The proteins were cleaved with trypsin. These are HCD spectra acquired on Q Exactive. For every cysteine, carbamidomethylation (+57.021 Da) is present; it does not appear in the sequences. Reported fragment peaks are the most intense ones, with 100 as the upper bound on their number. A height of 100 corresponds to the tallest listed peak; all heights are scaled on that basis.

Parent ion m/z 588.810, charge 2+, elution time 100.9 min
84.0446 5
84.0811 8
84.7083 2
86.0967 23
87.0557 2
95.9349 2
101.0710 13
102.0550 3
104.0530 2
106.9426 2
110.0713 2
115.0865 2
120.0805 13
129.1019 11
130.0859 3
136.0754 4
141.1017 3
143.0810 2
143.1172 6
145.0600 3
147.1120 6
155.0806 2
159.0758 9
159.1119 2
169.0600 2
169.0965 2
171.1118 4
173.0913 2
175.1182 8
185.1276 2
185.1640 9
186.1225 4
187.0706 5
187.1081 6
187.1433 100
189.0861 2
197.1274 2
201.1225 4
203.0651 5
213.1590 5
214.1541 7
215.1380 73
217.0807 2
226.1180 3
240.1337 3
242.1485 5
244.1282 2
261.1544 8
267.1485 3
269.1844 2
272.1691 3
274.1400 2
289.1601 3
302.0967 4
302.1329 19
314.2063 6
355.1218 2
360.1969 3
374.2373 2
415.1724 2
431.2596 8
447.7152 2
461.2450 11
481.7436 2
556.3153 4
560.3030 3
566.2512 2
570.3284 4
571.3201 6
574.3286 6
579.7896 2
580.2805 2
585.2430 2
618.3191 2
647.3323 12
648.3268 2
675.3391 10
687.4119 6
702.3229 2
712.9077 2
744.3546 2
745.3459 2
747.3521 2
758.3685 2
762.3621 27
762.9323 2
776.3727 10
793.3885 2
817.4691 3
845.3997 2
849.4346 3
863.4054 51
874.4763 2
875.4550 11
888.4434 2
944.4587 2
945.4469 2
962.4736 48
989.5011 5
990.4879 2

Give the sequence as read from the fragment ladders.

For the precursor at m/z 588.810 in charge state 2+, the neutral mass is 1175.605 Da.

The y series goes from the C-terminus, and its starting value is water plus a proton (19.018):
y1 147.1120: +128.0942 = K
y2 261.1544: +114.0424 = N
y3 374.2373: +113.0829 = L/I
y4 431.2596: +57.0223 = G
y5 560.3030: +129.0434 = E
y6 647.3323: +87.0293 = S
y7 776.3727: +129.0404 = E
y8 863.4054: +87.0327 = S
y9 962.4736: +99.0682 = V
From the final y ion to the whole peptide (MH+): 214.14 = maybe L/I + T; order not shown

In the b series, reading runs from the N-terminus and begins at a proton (1.007):
b2 215.1380: +214.1307 = maybe L/I + T; order not shown
b3 314.2063: +99.0683 = V

Result: [214.1307 Da]VSESEGLNK, incomplete where a mass is shown. Mass does not tell L from I, so L stands for either.

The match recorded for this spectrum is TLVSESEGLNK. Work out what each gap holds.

Gap 214.1307 -> TL (214.132)
The whole peptide comes to 1175.603 Da, against 1175.605 measured.

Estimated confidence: almost certain
Peak annotations: [(187.1433, "a2"), (215.1380, "b2"), (863.4054, "y8"), (962.4736, "y9"), (86.0967, "imm. L/I"), (647.3323, "y6"), (129.1019, "y1-H2O"), (776.3727, "y7"), (159.0758, "internal EG-CO"), (185.1640, "internal LV-CO"), (261.1544, "y2"), (431.2596, "y4"), (84.0811, "imm. K-NH3"), (314.2063, "b3"), (187.1081, "internal VS"), (147.1120, "y1"), (143.1172, "internal GL-CO"), (84.0446, "imm. E-H2O"), (187.0706, "internal EG"), (213.1590, "internal LV"), (171.1118, "internal GL"), (560.3030, "y5"), (102.0550, "imm. E"), (130.0859, "y1-NH3"), (758.3685, "y7-H2O"), (197.1274, "b2-H2O"), (159.1119, "internal VS-CO"), (244.1282, "y2-NH3"), (217.0807, "internal SE"), (845.3997, "y8-H2O"), (481.7436, "y9++"), (944.4587, "y9-H2O"), (169.0600, "internal EG-H2O"), (169.0965, "internal VS-H2O"), (189.0861, "internal SE-CO"), (945.4469, "y9-NH3"), (87.0557, "imm. N"), (374.2373, "y3")]